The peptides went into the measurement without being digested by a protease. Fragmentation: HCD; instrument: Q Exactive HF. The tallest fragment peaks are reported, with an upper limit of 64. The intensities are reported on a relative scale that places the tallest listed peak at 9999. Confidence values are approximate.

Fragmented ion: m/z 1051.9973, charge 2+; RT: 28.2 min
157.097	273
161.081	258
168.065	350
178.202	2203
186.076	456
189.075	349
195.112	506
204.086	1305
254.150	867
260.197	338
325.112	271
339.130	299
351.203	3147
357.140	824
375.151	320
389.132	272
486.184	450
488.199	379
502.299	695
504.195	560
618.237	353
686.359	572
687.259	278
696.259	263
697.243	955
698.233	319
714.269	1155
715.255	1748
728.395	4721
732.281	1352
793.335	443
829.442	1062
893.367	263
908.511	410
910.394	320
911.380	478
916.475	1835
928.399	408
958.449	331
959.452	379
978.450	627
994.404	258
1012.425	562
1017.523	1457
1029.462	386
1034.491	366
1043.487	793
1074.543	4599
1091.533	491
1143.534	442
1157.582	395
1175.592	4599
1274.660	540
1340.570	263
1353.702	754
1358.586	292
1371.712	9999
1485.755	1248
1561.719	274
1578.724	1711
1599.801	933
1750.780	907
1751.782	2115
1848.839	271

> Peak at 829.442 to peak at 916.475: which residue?
Delta = 87.033; match: serine (S) (residue mass 87.032).

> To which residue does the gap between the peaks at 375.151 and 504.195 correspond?
The step is 129.044; glutamate (E) has residue mass 129.043 and matches it.

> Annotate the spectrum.
y2+ +LK 260.20
y5+ +GNA 502.30
y7+ +PE 728.40
y8+ +T 829.44
y9+ +S 916.48
y10+ +T 1017.52
y11+ +G 1074.54
y12+ +T 1175.59
y13+ +V 1274.66
y14+ +P 1371.71
y14++ 686.36
y15+ +N 1485.76
y16+ +N 1599.80
b4+ 375.15
b5+ +E 504.20
b6+ +N 618.24
b7+ +N 732.28
b9+ +PV 928.40
y12-H2O+ 1157.58
y14-H2O+ 1353.70
b4-H2O+ 357.14
b5-H2O+ 486.18
b7-H2O+ 714.27
b7-NH3+ 715.26
b9-H2O+ 910.39
b9-NH3+ 911.38
b10-NH3+ 1012.43
precursor-NH3++ 1043.49

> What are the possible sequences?
ESSAENNPVTGTSTPEGNALK
Conf.: confident

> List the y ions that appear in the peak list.
y2, y5, y7, y8, y9, y10, y11, y12, y13, y14, y15 and y16.

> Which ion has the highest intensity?
The ion y14+ gives the peak at m/z 1371.712; it corresponds to the last 14 residues (PVTGTSTPEGNALK), charge 1+.

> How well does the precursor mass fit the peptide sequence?
Error +1.7 ppm vs. calculated m/z 1051.9955.

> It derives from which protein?
Tocopherol cyclase (LOC112284896, A0A2K1K9S0), residues 31 to 51.